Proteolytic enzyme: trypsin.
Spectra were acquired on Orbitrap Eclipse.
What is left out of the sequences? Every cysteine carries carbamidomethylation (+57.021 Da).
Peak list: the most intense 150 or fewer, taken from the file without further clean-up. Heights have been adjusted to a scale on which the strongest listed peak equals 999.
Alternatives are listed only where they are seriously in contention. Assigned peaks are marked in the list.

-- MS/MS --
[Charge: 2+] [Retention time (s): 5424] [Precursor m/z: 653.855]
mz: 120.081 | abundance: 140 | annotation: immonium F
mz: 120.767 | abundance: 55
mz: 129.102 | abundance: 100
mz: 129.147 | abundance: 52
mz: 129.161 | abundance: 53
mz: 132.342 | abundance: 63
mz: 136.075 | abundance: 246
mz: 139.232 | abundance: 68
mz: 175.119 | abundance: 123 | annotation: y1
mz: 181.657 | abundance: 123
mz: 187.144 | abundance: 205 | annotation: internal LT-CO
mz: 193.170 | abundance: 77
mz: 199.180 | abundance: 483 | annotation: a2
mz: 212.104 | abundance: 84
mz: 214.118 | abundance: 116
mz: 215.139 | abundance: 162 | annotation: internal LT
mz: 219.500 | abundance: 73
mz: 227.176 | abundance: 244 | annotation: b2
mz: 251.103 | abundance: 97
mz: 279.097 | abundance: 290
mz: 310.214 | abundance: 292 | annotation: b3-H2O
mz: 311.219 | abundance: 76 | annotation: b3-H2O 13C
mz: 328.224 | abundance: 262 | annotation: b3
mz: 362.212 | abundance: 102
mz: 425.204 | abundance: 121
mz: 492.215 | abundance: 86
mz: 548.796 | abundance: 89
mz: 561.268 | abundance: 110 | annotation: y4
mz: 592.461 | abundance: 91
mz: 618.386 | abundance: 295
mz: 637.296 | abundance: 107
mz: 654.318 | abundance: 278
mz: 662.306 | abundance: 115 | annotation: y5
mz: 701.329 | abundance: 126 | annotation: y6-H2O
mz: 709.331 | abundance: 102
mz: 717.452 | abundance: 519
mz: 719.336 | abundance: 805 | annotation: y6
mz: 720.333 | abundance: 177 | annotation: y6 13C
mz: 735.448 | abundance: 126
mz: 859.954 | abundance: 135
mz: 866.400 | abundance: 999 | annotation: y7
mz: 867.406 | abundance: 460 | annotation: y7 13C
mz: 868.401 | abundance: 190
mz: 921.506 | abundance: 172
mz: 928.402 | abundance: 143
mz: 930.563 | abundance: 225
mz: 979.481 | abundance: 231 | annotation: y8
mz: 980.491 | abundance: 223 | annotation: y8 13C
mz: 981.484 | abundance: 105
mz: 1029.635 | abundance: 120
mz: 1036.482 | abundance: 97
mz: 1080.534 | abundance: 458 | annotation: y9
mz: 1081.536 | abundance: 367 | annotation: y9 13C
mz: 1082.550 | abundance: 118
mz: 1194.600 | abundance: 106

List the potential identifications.
1) LLTLFGTEEQR, firm
Probable second peptide in the scan: YDVNVVGLTLSK (2+, m/z 654.36): b2 (279.10), y6 (618.39), y7 (717.45), y9 (930.56), y10 (1029.64)